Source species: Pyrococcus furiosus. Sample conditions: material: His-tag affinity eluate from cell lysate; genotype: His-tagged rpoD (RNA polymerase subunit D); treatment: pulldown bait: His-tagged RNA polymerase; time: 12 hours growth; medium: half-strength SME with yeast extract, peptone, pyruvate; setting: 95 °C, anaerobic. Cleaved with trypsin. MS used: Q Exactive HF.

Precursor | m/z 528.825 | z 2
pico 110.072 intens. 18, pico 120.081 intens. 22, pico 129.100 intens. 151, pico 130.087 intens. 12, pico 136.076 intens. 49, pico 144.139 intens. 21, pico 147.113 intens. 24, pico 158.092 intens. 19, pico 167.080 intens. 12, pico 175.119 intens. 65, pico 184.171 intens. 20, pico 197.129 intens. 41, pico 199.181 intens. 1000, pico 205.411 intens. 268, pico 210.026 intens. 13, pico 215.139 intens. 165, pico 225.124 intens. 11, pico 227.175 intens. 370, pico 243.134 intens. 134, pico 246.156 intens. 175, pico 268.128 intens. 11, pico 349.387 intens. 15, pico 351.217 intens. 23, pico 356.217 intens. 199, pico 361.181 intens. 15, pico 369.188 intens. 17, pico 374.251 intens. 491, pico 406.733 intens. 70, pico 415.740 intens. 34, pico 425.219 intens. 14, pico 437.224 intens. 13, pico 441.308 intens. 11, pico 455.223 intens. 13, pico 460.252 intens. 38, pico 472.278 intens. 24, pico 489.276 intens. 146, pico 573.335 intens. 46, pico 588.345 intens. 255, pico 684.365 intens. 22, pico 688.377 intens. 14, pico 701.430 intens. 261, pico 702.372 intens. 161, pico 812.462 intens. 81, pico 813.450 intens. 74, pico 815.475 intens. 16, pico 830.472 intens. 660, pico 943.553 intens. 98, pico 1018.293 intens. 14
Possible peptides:
* IIEIVDARK	99%
PTMs: none
Chemical formula: C47H85N13O14
Calculated mass: 1055.6339 Da
Cleavages seen: 7 of 8
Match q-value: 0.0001
Neutral mass: 1055.635 Da
Residues whose order the peaks leave open: A7-R8
Assigned peaks: 199.18 a2, 830.47 y7, 374.25 y3, 227.18 b2, 701.43 y6, 588.35 y5, 356.22 b3, 215.14 internal-IE-CO, 489.28 y4, 243.13 internal-IE, 943.55 y8, 812.46 y7-H2O, 813.45 y7-NH3, 406.73 y7-H2O++, 415.74 y7++, 147.11 y1, 472.28 y8++, 351.22 y6++, 130.09 y1-NH3, 225.12 internal-IE-H2O